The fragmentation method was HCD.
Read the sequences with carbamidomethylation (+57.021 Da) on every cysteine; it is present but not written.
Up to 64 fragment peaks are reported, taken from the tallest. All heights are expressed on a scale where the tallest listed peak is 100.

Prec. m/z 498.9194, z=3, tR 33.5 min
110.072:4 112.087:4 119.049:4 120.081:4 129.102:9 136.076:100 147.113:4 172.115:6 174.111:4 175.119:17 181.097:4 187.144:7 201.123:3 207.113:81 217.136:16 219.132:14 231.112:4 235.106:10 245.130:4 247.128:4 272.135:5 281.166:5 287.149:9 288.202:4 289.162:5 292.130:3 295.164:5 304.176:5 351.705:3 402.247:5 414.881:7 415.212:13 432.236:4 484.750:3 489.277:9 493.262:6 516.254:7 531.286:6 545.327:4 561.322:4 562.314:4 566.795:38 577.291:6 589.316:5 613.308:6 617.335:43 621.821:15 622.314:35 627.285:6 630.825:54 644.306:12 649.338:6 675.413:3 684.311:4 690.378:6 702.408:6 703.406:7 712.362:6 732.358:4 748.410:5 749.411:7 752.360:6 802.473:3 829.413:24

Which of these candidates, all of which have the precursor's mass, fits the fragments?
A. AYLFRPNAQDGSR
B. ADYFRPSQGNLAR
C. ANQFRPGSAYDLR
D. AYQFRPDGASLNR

Selected: D, AYQFRPDGASLNR. b and y ion matches: 6 for A, 2 for B, 3 for C and 13 for D.

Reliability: confident
Assigned peaks: 136.076: immonium Y | 207.113: a2 | 630.825: y11^2+ | 617.335: y6 | 566.795: y10^2+ | 622.314: y11-NH3^2+ | 829.413: y8 | 175.119: y1 | 621.821: y11-H2O^2+ | 415.212: y8^2+ | 235.106: b2 | 489.277: y4 | 516.254: int FRPD | 493.262: y9^2+ | 712.362: y12^2+ | 289.162: y2 | 304.176: int FR | 402.247: y3 | 272.135: y2-NH3 | 120.081: immonium F | 112.087: immonium R-NH3 | 432.236: int QFR | 732.358: y7 | 201.123: int SL | 484.750: y9-NH3^2+ | 292.130: int YQ